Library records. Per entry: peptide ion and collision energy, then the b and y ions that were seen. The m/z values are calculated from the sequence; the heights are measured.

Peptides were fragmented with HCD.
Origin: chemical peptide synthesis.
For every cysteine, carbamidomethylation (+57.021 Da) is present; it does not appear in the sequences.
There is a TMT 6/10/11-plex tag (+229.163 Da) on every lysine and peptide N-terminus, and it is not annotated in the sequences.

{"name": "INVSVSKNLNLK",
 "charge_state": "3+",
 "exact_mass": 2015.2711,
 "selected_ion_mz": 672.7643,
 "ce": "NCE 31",
 "peaks": [[343.254,510,"b1"],[376.276,380,"y1"],[457.297,200,"b2"],[489.360,300,"y2"],[556.366,170,"b3"],[593.882,300,"b7^2"],[594.397,170,"y6^2"],[603.403,280,"y3"],[637.913,320,"y7^2"],[643.398,110,"b4"],[650.903,200,"b8^2"],[687.448,180,"y8^2"],[707.445,240,"b9^2"],[716.487,130,"y4"],[730.964,320,"y9^2"],[742.466,90,"b5"],[764.467,370,"b10^2"],[780.498,180,"y10^2"],[821.009,280,"b11^2"],[829.498,160,"b6"],[830.530,150,"y5"],[837.519,1000,"y11^2"]]}

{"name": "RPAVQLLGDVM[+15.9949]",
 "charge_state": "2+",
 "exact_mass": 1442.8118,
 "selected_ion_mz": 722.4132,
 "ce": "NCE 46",
 "peaks": [[166.053,670,"y1"],[265.122,130,"y2"],[386.271,330,"b1"],[391.248,1000,"b5^2"],[447.790,290,"b6^2"],[483.324,10,"b2"],[504.332,110,"b7^2"],[532.843,70,"b8^2"],[554.361,150,"b3"],[590.356,390,"b9^2"],[653.430,240,"b4"],[781.488,500,"b5"],[894.572,190,"b6"],[1007.656,30,"b7"],[1064.678,40,"b8"],[1179.705,240,"b9"]]}

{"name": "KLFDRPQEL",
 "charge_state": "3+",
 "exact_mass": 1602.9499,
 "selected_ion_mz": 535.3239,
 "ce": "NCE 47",
 "peaks": [[132.102,190,"y1"],[294.218,220,"b1^2"],[350.760,270,"b2^2"],[424.294,310,"b3^2"],[481.807,1000,"b4^2"],[486.256,110,"y4"],[587.428,70,"b1"],[608.384,120,"b6^2"],[642.357,310,"y5"],[757.384,50,"y6"],[904.452,150,"y7"],[962.608,70,"b4"],[1017.536,110,"y8"]]}

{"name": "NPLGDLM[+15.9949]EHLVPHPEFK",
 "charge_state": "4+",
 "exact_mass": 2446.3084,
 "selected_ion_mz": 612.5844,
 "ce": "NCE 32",
 "peaks": [[344.213,130,"b1"],[375.223,1000,"y4^2"],[376.276,140,"y1"],[443.753,30,"y5^2"],[444.926,60,"y9^3"],[492.279,100,"y6^2"],[523.344,490,"y2"],[536.952,40,"y11^3"],[541.813,70,"y7^2"],[566.966,30,"b13^3"],[574.646,100,"y12^3"],[598.355,80,"y8^2"],[626.813,240,"b9^2"],[642.331,60,"b15^3"],[652.387,230,"y3"],[666.885,100,"y9^2"],[683.355,240,"b10^2"],[702.041,30,"y16^3"],[726.398,310,"b5"],[731.406,70,"y10^2"],[732.890,430,"b11^2"],[749.440,330,"y4"],[781.416,40,"b12^2"],[804.924,40,"y11^2"],[839.482,100,"b6"],[849.945,280,"b13^2"],[886.498,20,"y5"],[947.490,10,"y14^2"],[983.551,90,"y6"],[986.518,20,"b7"],[1052.559,20,"y16^2"],[1115.560,40,"b8"],[1365.703,10,"b10"],[1464.772,30,"b11"]]}